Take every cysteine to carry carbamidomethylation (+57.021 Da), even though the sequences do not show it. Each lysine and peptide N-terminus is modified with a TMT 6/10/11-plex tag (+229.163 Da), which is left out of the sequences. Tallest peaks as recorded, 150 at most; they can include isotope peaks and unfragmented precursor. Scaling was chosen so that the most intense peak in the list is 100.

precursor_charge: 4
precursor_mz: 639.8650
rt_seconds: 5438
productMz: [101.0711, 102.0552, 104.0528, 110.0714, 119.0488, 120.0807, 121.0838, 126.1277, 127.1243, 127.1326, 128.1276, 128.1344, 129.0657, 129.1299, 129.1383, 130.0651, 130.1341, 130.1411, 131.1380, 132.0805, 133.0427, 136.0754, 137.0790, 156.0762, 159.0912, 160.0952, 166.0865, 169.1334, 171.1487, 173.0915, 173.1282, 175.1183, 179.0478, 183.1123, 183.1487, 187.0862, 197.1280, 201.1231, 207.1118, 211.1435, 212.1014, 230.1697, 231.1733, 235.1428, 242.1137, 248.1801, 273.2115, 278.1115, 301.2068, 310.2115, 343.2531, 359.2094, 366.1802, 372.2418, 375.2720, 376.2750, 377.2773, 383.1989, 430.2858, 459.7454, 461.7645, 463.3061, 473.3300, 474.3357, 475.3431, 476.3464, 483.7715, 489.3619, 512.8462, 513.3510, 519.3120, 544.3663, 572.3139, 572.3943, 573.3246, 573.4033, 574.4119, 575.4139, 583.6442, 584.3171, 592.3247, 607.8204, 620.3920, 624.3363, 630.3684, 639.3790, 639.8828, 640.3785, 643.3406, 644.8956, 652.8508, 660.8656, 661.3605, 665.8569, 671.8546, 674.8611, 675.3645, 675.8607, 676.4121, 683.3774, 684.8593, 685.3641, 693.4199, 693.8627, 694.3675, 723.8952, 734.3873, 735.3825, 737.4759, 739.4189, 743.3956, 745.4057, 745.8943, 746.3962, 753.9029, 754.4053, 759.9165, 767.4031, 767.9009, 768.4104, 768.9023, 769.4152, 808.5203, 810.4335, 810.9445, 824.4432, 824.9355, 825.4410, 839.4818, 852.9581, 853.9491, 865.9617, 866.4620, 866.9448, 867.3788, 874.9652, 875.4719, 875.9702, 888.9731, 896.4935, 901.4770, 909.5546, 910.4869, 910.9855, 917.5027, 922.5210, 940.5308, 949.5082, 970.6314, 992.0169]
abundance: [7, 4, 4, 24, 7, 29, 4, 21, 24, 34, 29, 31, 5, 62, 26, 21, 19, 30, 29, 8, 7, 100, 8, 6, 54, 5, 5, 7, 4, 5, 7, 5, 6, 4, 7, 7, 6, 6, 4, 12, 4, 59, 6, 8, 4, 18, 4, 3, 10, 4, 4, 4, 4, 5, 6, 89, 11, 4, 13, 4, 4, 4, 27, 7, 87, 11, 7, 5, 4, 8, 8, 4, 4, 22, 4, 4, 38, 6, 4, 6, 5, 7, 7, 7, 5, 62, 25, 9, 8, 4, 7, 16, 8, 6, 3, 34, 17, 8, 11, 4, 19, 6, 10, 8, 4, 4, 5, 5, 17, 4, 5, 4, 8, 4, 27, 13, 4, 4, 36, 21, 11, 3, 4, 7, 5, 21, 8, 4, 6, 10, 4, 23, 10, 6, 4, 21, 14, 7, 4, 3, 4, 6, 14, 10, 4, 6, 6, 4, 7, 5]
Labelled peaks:
  101.0711 Imm-Q
  120.0807 Imm-F
  121.0838 Imm-F M+1
  126.1277 reporter ion
  127.1243 reporter ion
  127.1326 reporter ion
  128.1276 reporter ion
  128.1344 reporter ion
  129.1299 reporter ion
  129.1383 reporter ion
  130.1341 reporter ion
  130.1411 reporter ion
  131.1380 reporter ion
  136.0754 Imm-Y
  137.0790 Imm-Y M+1
  159.0912 Imm-W
  160.0952 Imm-W M+1
  173.0915 int TA
  230.1697 cleaved tag
  231.1733 cleaved tag M+1
  273.2115 a1
  301.2068 b1
  372.2418 b2
  376.2750 y1
  377.2773 y1 M+1
  475.3431 y2
  476.3464 y2 M+1
  483.7715 b6++
  519.3120 b3
  572.3139 b8-NH3++
  574.4119 y3
  575.4139 y3 M+1
  624.3363 b9++
  665.8569 b10-H2O++
  674.8611 b10++
  675.3645 b10++ M+1
  675.8607 b10++ M+2
  737.4759 y4
  767.9009 b11++
  810.4335 b5
  824.4432 b12++
  865.9617 b13-H2O++
  866.4620 b13-H2O++ M+1
  874.9652 b13++
  875.4719 b13++ M+1
  875.9702 b13++ M+2
  901.4770 b14-H2O++
  909.5546 y6
  910.4869 b14++
  910.9855 b14++ M+1
  949.5082 b6-NH3
  992.0169 b15++
Top candidate: AAFQYRPPSTWLTAYVVK 99%
Mods: only the fixed ones | Calculated monoisotopic mass: 2555.4306 Da | Matched intensity: 59% | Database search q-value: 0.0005 | Neutral mass: 2555.431 Da | Order not fixed by the main ion series: Q4-Y5, P7-S9

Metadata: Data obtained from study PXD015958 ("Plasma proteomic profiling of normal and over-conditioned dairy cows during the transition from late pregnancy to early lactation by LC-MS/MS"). Source organism: Bos taurus. Recorded for this sample: strain: Holstein; material: blood plasma. The protease used was trypsin. Acquisition was done on Q Exactive Plus.